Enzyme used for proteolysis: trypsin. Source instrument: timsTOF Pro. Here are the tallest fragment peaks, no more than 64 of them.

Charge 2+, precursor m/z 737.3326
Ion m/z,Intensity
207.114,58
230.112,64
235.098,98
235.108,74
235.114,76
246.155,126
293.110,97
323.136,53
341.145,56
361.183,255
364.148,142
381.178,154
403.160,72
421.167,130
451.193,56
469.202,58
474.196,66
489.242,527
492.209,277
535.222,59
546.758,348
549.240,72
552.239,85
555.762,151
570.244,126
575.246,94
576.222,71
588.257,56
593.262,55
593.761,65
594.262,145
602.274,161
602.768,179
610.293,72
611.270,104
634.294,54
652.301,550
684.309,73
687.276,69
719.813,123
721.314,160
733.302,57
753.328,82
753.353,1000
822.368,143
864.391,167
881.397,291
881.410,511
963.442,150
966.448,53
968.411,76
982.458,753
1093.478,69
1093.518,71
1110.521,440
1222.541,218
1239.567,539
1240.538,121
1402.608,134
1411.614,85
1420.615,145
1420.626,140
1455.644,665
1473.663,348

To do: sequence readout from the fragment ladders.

The 2+ precursor ion, m/z 737.3326, has neutral mass 1472.651 Da.

y series, reading in from the C-terminus, initial value water plus a proton (19.018):
y2 246.155: +227.137 = a gap that fits A + R, or L/I + N, or Q + V (order open)
y3 361.183: +115.028 = D
y4 489.242: +128.059 = Q
y5 652.301: +163.059 = Y
y6 753.353: +101.052 = T
y7 881.410: +128.057 = Q
y8 982.458: +101.048 = T
y9 1110.521: +128.063 = Q
y10 1239.567: +129.046 = E
Step from the final y ion to the whole peptide (MH+): 234.09 = a gap that fits A + Y, or F + S (order open)

b ladder (N-terminus first), start = proton (1.007):
b2 235.108: +234.101 = a gap that fits A + Y, or F + S, or H + P (order open)
b3 364.148: +129.040 = E
b4 492.209: +128.061 = Q
b5 593.262: +101.053 = T
b6 721.314: +128.052 = Q
b7 822.368: +101.054 = T

Partial sequence: (234.101 Da)EQTQTYQD(227.137 Da).

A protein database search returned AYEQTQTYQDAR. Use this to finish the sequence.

The gap of 234.101 is AY, calculated 234.100.
The gap of 227.137 is AR, calculated 227.138.
The whole peptide comes to 1472.653 Da, against 1472.651 measured.

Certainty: near certain, 99%
Explained peaks:
m/z 207.114: a2
m/z 230.112: internal QT
m/z 235.108: b2
m/z 246.155: y2
m/z 361.183: y3
m/z 364.148: b3
m/z 474.196: b4-H2O
m/z 489.242: y4
m/z 492.209: b4
m/z 546.758: y9-H2O 2+
m/z 555.762: y9 2+
m/z 575.246: b5-H2O
m/z 593.262: b5
m/z 634.294: y5-H2O
m/z 652.301: y5
m/z 721.314: b6
m/z 753.353: y6
m/z 822.368: b7
m/z 864.391: y7-NH3
m/z 881.410: y7
m/z 968.411: b8-NH3
m/z 982.458: y8
m/z 1110.521: y9
m/z 1222.541: y10-NH3
m/z 1239.567: y10
m/z 1402.608: y11
m/z 1473.663: precursor